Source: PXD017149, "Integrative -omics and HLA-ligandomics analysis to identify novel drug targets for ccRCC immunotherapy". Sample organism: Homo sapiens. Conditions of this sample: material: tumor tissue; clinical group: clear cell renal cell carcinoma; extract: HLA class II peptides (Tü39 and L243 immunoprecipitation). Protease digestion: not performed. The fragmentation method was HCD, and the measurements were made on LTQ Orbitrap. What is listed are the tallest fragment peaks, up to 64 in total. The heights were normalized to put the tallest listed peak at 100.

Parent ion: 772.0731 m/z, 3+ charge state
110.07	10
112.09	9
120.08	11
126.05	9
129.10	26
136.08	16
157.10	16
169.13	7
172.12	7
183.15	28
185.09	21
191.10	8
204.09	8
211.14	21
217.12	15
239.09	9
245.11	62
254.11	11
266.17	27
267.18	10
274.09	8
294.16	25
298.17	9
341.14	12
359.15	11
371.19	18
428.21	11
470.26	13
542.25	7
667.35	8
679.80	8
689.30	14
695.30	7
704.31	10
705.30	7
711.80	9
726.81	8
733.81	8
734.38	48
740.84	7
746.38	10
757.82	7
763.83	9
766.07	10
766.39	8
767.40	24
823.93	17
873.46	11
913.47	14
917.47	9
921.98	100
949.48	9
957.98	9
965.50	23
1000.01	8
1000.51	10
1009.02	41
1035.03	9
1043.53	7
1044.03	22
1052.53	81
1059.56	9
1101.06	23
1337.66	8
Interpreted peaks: 217.12 = y2, 371.19 = y4, 428.21 = y5, 542.25 = y6, 767.40 = y8, 823.93 = y16²⁺, 873.46 = y17²⁺, 921.98 = y18²⁺, 965.50 = y19²⁺, 1009.02 = y20²⁺, 1052.53 = y21²⁺, 1101.06 = y22²⁺, 734.38 = y22³⁺, 211.14 = b2, 298.17 = b3, 913.47 = y18-NH3²⁺, 1000.01 = y20-H2O²⁺, 1000.51 = y20-NH3²⁺, 1043.53 = y21-H2O²⁺, 1044.03 = y21-NH3²⁺, 183.15 = a2, 766.07 = precursor-H2O³⁺, 766.39 = precursor-NH3³⁺, 157.10 = int PS-CO, 185.09 = int PS, 359.15 = int PSSS, 112.09 = R-NH3 immonium, 136.08 = Y immonium
Best hit: LPSSSPVTGYRVTTTPKNGPGPT
Confidence: 0.99
Modified residues: none; Chemical formula: C101H164N28O34; Calculated mass: 2313.1965 Da; Error: +0.4 ppm; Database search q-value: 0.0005; From protein: Fibronectin (FN1, P02751); Protein positions: 1654-1676; Taxon: Homo sapiens; Order not fixed by the main ion series: T8-T15, P16-K17, P20-G21, P22-T23